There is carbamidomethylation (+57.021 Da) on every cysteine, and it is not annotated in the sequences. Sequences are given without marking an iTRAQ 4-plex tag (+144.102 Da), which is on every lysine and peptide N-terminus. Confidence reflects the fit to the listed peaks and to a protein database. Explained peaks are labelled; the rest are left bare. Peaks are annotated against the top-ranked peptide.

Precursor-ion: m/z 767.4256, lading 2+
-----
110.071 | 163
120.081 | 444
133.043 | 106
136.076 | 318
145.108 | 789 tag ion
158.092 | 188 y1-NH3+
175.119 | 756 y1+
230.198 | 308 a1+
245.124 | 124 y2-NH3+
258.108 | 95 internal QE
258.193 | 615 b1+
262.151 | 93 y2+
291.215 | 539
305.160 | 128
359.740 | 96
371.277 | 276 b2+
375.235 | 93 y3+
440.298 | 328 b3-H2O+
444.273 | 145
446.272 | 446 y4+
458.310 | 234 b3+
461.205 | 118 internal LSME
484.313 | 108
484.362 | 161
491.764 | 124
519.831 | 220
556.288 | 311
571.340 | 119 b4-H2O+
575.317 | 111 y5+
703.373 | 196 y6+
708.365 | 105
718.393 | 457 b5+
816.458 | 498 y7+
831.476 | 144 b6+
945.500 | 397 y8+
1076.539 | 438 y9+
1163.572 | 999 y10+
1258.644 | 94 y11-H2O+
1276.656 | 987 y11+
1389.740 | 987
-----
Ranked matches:
- LLSMELQEALSR: very strong
Modifications: only the fixed ones | Calculated mass: 1532.8354 Da | Explained intensity: 69% | Bond coverage: 11 of 11 | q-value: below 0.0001 | From protein: Protein canopy homolog 4 (Cnpy4, Q8BQ47) | Position in protein: 49-60 | Organism: Mus musculus | Observed mass: 1532.837 Da

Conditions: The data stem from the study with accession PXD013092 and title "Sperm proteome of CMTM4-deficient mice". organism=Mus musculus. Recorded for this sample: material: sperm; itraq mix: Cmtm4 knockout and wild type. The proteins underwent trypsin digestion. Measured on Q Exactive.